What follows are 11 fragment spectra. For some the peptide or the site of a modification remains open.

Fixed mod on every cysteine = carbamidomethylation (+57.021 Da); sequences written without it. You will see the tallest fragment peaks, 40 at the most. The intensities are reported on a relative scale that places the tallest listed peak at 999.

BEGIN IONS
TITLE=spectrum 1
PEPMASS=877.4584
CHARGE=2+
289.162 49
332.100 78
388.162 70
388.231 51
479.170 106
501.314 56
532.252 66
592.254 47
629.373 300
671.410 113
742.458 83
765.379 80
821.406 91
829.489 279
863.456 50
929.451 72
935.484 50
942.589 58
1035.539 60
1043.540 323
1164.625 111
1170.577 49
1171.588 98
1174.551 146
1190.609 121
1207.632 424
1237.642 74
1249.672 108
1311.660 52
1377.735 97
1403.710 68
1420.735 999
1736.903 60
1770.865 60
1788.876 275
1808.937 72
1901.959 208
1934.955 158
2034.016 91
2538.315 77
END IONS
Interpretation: unidentified

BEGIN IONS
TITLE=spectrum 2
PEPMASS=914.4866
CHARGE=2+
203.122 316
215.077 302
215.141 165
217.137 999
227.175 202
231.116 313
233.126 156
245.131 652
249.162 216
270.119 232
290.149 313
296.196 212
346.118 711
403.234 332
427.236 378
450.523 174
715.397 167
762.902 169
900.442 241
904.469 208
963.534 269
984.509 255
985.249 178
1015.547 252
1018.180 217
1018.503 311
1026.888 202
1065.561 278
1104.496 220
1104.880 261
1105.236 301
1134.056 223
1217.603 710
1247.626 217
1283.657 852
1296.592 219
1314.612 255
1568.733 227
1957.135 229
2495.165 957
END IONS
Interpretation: no peptide assigned

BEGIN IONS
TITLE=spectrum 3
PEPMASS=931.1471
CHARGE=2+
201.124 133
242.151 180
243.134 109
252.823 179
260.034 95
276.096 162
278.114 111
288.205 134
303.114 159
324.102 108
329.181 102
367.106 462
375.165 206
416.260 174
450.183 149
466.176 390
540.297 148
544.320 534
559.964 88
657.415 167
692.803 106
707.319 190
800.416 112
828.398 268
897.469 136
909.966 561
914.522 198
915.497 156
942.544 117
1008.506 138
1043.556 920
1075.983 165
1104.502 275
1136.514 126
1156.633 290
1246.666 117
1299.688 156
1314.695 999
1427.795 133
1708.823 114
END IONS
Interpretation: unidentified

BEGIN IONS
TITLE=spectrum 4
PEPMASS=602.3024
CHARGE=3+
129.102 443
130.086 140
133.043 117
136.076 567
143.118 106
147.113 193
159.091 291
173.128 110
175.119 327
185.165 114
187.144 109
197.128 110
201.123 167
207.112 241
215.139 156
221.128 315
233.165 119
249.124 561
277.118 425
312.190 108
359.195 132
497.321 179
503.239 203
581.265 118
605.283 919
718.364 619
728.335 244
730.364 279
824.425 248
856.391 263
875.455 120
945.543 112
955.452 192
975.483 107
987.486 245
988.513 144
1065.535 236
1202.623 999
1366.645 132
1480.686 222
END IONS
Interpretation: not identified

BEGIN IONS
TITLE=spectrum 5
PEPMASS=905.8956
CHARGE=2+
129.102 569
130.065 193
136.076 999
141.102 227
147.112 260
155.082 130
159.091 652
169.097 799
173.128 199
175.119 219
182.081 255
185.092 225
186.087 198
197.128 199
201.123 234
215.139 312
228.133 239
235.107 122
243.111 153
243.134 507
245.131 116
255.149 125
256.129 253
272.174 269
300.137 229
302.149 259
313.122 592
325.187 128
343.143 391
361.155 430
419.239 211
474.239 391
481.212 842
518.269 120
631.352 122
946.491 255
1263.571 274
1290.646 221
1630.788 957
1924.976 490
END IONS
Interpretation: unknown

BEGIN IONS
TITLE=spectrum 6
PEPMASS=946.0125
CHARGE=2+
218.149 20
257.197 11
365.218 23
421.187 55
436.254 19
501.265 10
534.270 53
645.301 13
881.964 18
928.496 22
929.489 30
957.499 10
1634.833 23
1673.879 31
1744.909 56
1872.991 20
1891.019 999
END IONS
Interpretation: no reliable match

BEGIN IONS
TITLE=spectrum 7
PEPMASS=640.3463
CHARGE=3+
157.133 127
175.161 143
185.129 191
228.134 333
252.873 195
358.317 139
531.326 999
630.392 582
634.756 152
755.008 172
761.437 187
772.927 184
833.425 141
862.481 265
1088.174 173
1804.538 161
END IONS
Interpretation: QVFYVPKDRFFTFPK
Reliability: 0.40
Next best: something else (0.60)
Assigned peaks: 228.134 = b2 | 862.481 = b7 | 772.927 = y12++

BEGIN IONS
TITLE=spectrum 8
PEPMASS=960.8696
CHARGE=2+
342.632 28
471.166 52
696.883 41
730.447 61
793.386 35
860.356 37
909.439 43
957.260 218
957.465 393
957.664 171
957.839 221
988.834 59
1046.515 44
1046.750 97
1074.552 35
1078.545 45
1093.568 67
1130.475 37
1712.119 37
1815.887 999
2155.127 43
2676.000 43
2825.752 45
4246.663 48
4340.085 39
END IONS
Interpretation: no reliable match

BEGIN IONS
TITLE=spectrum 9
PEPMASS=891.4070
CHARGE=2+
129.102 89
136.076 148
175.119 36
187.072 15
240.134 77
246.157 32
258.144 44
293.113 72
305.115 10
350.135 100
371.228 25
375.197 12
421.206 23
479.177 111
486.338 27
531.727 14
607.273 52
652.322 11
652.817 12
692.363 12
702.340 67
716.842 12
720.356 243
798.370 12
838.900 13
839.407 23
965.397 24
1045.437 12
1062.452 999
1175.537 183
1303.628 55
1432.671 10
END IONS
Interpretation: unknown

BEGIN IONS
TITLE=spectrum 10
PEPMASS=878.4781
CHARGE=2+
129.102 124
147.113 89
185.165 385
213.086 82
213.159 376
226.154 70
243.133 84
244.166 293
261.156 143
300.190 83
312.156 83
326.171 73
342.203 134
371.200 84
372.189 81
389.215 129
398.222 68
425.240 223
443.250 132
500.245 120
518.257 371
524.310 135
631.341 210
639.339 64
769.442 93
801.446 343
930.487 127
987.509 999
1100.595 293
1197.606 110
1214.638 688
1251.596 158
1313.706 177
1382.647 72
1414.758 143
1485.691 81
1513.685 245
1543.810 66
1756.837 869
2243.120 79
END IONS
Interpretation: no reliable match

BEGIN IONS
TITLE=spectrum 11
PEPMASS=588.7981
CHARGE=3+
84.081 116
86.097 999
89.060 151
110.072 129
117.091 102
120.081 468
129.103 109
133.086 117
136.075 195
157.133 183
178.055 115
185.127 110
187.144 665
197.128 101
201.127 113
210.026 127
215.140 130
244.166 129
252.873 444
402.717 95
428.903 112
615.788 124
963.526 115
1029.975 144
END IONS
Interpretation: unassigned

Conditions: The sample was prepared from Nematostella vectensis. Proteins were proteolysed with trypsin. Acquisition instrument: Q Exactive. Multiply charged fragments may be listed at their singly charged m/z, since the data were charge-deconvoluted.